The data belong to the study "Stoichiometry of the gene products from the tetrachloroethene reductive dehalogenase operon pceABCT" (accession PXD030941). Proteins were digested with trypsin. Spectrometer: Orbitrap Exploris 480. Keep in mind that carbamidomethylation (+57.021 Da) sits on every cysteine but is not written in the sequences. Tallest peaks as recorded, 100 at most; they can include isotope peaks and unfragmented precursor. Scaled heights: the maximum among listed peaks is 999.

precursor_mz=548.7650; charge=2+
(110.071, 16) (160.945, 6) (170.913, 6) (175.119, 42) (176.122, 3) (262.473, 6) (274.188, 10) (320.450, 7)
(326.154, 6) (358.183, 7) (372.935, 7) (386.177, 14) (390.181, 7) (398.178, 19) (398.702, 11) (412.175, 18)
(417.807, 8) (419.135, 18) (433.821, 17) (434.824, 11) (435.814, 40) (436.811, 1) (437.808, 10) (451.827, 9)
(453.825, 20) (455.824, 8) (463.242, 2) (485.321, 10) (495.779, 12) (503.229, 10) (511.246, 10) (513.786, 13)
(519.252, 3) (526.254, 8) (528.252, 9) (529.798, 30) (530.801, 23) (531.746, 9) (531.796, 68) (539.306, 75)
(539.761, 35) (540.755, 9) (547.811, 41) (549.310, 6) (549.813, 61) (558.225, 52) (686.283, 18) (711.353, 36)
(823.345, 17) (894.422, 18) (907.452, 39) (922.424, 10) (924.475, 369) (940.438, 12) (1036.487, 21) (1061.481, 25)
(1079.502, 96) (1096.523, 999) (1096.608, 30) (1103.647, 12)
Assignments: H immonium at 110.071 | y1 at 175.119 | y1 M+1 at 176.122 | y2 at 274.188 | a4 at 358.183 | b4 at 386.177 | b8++ at 412.175 | y9-H2O++ at 511.246 | y4 at 539.306 | precursor-H2O++ at 539.761 | b6 at 558.225 | b7 at 686.283 | y6 at 711.353 | b8 at 823.345 | a9 at 894.422 | y8-NH3 at 907.452 | b9 at 922.424 | y8 at 924.475 | precursor at 1096.523
Peptide matches:
- GN(+0.98)GRGDQHVR (0.99)
Mods: deamidation on N2 | Formula: C42H69N19O16 | Error: -1.4 ppm | Matched intensity: 71% | Bond coverage: 6 of 9 | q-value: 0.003 | Stretches of unproven order: G1-N2, G3-R4, G5-D6